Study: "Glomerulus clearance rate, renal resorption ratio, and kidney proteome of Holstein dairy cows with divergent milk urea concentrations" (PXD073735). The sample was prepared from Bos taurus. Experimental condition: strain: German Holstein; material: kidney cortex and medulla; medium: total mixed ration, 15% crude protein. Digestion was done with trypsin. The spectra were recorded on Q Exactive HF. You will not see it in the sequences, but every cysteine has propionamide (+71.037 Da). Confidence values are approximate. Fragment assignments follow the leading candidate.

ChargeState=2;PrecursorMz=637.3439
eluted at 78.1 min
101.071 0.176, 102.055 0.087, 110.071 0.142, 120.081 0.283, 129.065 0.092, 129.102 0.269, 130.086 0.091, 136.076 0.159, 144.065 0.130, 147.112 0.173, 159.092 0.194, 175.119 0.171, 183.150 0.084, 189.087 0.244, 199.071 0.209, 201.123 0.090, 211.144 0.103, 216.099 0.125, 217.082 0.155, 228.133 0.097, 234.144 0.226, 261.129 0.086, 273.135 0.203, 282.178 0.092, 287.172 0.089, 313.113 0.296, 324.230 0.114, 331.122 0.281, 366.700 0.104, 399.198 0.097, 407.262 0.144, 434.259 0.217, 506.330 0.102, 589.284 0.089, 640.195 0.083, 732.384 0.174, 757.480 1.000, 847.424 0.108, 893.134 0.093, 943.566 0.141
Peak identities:
- y1, 147.112
- y2, 234.144
- y4, 434.259
- y7, 757.480
- y8, 943.566
- b2, 217.082
- b3, 331.122
- y1-H2O, 129.102
- y1-NH3, 130.086
- b2-H2O, 199.071
- b3-H2O, 313.113
- a2, 189.087
- internal PL-CO, 183.150
- internal TV, 201.123
- internal PL, 211.144
- internal TN, 216.099
- internal PLL, 324.230
- W immonium, 159.092
First choice: DTNWPLLTVSK
Estimated probability: 99%
Mods: none | Formula: C58H92N14O18 | Backbone bonds with an ion: 6 of 10 | Protein: Coatomer subunit alpha (COPA, Q27954) | Organism: Bos taurus | Observed mass: 1272.673 Da | Specificity: one end was not made by the enzyme